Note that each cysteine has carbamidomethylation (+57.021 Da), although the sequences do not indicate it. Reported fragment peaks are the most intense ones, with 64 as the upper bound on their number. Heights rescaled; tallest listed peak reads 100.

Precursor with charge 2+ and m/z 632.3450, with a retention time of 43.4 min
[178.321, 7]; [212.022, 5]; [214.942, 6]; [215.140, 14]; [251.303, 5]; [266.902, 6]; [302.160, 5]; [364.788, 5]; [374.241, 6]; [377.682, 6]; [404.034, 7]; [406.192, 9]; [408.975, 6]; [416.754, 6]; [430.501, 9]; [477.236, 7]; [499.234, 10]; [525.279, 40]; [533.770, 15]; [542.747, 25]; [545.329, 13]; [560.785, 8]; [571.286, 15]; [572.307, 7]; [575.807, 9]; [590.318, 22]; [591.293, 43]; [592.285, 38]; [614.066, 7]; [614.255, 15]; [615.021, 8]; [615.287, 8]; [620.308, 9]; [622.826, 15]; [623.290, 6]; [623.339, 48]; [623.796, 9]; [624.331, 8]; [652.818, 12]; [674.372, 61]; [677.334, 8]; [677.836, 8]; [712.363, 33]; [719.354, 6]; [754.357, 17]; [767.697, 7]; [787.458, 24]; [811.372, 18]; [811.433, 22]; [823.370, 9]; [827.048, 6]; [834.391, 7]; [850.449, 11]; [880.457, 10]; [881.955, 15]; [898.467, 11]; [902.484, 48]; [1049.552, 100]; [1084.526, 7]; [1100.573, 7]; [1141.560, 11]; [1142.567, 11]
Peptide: LTFDIEDGIIK (0.99)
Modified residues: none; Calculated monoisotopic mass: 1262.6758 Da; Precursor error: -0.3 ppm; Bonds covered: 7 of 10; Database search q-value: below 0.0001; Stretches of unproven order: G8-K11
Ions assigned:
[178.321, 7] "?"; [212.022, 5] "?"; [214.942, 6] "?"; [215.140, 14] "b2"; [251.303, 5] "?"; [266.902, 6] "?"; [302.160, 5] "?"; [364.788, 5] "?"; [374.241, 6] "?"; [377.682, 6] "?"; [404.034, 7] "?"; [406.192, 9] "?"; [408.975, 6] "?"; [416.754, 6] "?"; [430.501, 9] "?"; [477.236, 7] "b4"; [499.234, 10] "?"; [525.279, 40] "y9²⁺"; [533.770, 15] "?"; [542.747, 25] "?"; [545.329, 13] "y5"; [560.785, 8] "?"; [571.286, 15] "?"; [572.307, 7] "b5-H2O"; [575.807, 9] "y10²⁺"; [590.318, 22] "b5"; [591.293, 43] "?"; [592.285, 38] "?"; [614.066, 7] "?"; [614.255, 15] "?"; [615.021, 8] "?"; [615.287, 8] "?"; [620.308, 9] "?"; [622.826, 15] "?"; [623.290, 6] "?"; [623.339, 48] "p-H2O²⁺"; [623.796, 9] "?"; [624.331, 8] "?"; [652.818, 12] "?"; [674.372, 61] "y6"; [677.334, 8] "?"; [677.836, 8] "?"; [712.363, 33] "?"; [719.354, 6] "?"; [754.357, 17] "?"; [767.697, 7] "?"; [787.458, 24] "y7"; [811.372, 18] "?"; [811.433, 22] "?"; [823.370, 9] "?"; [827.048, 6] "?"; [834.391, 7] "b7"; [850.449, 11] "?"; [880.457, 10] "?"; [881.955, 15] "?"; [898.467, 11] "?"; [902.484, 48] "y8"; [1049.552, 100] "y9"; [1084.526, 7] "?"; [1100.573, 7] "?"; [1141.560, 11] "?"; [1142.567, 11] "?"

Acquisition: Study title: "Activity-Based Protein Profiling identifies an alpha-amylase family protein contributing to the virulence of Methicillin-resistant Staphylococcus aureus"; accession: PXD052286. Biological source: Staphylococcus aureus. Live cells labelled with biotinylated probes (2 µM) or DMSO, lysed in RIPA, streptavidin enrichment, on-bead trypsin digestion, C18 cleanup; nanoLC C18 60 min gradient, Orbitrap Exploris 480 DDA Top20; Proteome Discoverer 2.5. Sample conditions: strain: USA300 JE2; material: cells; medium: tryptic soy agar with 100 mM MgCl2; time: 24 h growth; extract: streptavidin enrichment of probe-labelled proteins. Proteolytic enzyme: trypsin. Frag. method: CID.